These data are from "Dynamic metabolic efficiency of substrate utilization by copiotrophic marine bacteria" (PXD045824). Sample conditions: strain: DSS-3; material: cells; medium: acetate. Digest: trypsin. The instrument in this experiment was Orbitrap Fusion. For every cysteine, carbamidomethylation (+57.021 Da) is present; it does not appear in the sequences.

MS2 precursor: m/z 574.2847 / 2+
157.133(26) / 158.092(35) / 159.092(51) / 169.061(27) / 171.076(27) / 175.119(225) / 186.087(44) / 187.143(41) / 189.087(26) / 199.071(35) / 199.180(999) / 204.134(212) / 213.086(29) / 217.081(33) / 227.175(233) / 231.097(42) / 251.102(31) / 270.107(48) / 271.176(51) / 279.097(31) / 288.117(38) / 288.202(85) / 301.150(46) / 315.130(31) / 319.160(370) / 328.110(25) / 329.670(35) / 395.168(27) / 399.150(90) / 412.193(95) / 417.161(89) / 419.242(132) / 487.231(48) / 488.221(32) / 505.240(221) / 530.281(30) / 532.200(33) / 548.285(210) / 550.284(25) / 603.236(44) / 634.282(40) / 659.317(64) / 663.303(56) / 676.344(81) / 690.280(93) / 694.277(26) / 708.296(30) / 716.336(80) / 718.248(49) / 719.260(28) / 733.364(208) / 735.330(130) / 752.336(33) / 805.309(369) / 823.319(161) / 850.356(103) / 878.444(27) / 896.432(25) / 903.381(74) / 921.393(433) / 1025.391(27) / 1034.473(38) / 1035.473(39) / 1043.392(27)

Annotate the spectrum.
mz,ion
204.134,y2
319.160,y3
505.240,y4
634.282,y5
735.330,y6
850.356,y7
921.393,y8
1034.473,y9
227.175,b2
301.150,y3-H2O
487.231,y4-H2O
903.381,y8-H2O
199.180,a2
213.086,internal-TE-H2O
231.097,internal-TE
270.107,internal-ADT-H2O
288.117,internal-ADT
417.161,internal-ADTE
532.200,internal-DTEW
159.092,imm. W
1035.473,y9 M+1

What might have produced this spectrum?
LIADTEWDGK 99%
Another precursor seems to contribute: ESGRYDDYGQEMLR/3 at m/z 573.59, with y1 175.119, b2 217.081, y2 288.202, y3 419.242, y4 548.285, y5 676.344, b6 708.296, y6 733.364, b7 823.319, y7 896.432